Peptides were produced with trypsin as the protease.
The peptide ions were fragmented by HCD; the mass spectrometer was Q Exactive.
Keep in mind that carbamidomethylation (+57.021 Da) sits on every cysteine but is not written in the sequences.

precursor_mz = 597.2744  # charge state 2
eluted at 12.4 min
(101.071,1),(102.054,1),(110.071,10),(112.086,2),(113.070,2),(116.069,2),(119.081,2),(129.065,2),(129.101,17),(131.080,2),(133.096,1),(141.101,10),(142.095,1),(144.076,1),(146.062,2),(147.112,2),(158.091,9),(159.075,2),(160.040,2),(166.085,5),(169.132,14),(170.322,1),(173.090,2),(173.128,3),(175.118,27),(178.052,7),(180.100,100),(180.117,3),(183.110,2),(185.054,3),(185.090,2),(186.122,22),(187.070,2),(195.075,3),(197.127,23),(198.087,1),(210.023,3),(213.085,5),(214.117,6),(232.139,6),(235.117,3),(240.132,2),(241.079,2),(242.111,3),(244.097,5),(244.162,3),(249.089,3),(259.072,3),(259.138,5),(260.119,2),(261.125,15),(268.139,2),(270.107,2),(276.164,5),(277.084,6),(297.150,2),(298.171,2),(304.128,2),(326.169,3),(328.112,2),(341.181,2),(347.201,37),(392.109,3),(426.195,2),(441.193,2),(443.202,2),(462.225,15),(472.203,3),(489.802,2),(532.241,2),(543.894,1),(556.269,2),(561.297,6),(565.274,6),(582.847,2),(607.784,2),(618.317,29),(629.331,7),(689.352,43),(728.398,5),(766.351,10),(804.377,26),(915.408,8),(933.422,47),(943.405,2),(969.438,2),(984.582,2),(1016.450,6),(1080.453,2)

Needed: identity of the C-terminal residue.
R, arginine.

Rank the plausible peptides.
1. LM(+15.99)EDAGVDATR, 99%

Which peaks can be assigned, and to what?
101.071 internal-AG-CO | 102.054 imm(E) | 112.086 imm(R-NH3) | 129.065 internal-AG | 158.091 y1-NH3+ | 159.075 internal-DA-CO | 173.090 internal-AT | 175.118 y1+ | 187.070 internal-DA | 197.127 b2-CH4SO+ | 249.089 internal-M(+15.99)E-CO | 259.072 internal-M(+15.99)E-H2O | 259.138 y2-NH3+ | 261.125 b2+ | 276.164 y2+ | 277.084 internal-M(+15.99)E | 326.169 b3-CH4SO+ | 347.201 y3+ | 392.109 internal-M(+15.99)ED | 441.193 b4-CH4SO+ | 462.225 y4+ | 561.297 y5+ | 565.274 precursor-CH4SO++ | 618.317 y6+ | 689.352 y7+ | 804.377 y8+ | 915.408 y9-H2O+ | 933.422 y9+ | 1016.450 y10-CH4SO+ | 1080.453 y10+

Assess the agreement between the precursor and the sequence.
Expected m/z 597.2770; deviation -4.3 ppm.

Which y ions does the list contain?
y1, y2, y3, y4, y5, y6, y7, y8, y9 and y10.

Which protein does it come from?
ATP-dependent RNA helicase (SCO4096, Q9RKJ0), residues 415 to 425.

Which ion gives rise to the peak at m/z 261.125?
The ion observed at m/z 261.125 is b2+. It represents the first 2 residues (LM), charge 1+.